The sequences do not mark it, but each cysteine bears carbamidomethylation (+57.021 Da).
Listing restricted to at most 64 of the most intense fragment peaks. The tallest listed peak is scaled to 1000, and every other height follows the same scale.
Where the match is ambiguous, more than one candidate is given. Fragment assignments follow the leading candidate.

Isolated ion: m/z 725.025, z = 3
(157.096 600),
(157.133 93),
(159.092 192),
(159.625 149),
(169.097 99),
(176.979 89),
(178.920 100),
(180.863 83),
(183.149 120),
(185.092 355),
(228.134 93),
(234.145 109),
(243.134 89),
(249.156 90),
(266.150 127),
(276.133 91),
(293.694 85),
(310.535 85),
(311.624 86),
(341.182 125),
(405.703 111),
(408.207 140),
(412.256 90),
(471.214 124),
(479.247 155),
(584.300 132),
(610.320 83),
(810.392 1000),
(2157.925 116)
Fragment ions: 234.15 = y2, 408.21 = y4, 479.25 = y5, 810.39 = y8, 405.70 = y8 2+, 471.21 = b3, 584.30 = b4, 341.18 = b5 2+, 169.10 = internal PA, 276.13 = internal FQ, 159.09 = Imm-W
Top candidate: WFHLPYLFQMPAYASSSK
P(correct): 0.90
Modified residues: none
Monoisotopic mass: 2172.0503 Da
Explained intensity: 47%
Backbone bonds with an ion: 7 of 17
Precursor neutral mass: 2172.053 Da
Residues the ladder does not order: W1-H3, Y6-M10, P11-Y13, S17-K18

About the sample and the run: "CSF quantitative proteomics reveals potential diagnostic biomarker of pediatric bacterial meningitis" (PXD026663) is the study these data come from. The sample material stems from Homo sapiens. The sample: material: cerebrospinal fluid. The digest was prepared with trypsin. Spectra were acquired on Q Exactive. Processing: isotope clusters collapsed and converted to charge 1; other peaks left as measured.